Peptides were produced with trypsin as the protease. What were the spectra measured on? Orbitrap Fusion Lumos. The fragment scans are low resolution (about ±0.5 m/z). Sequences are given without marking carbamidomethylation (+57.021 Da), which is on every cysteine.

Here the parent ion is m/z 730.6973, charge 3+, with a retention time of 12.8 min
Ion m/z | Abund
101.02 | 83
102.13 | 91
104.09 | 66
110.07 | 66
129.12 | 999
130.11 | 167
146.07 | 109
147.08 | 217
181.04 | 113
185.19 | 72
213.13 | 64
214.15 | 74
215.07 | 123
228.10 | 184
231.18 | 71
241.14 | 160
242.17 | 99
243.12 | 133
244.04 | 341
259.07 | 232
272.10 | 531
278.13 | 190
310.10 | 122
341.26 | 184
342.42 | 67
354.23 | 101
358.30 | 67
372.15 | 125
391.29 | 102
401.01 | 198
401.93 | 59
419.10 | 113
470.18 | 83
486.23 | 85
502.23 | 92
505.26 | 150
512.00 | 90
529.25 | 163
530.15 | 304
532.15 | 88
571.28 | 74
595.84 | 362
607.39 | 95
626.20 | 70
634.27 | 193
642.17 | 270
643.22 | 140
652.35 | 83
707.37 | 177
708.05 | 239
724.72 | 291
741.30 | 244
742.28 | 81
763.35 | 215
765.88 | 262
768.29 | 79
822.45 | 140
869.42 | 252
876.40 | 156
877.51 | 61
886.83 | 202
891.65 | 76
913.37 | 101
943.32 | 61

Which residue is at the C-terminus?
Lysine, symbol K.

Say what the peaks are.
y1+ +K 147.08 | y2+ +M 278.13 | y3+ +L 391.29 | y4+ +N 505.26 | y5+ +E 634.27 | y6+ +E 763.35 | y7+ +I 876.40 | y10++ +KGE 595.84 | y11++ +I 652.35 | y13++ +VQ 765.88 | y14++ +L 822.45 | y15++ +E 886.83 | y1-H2O+ 129.12 | b2-NH3+ 272.10 | b4-NH3+ 530.15 | b6-H2O+ 741.30 | b7-H2O+ 869.42 | a1+ 101.02 | parent-H2O+++ 724.72 | imm(M) 104.09 | y7+ 13C 877.51

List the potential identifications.
QCEELVQIKGEIEENLMK
How sure: 99%
Could also be: nothing close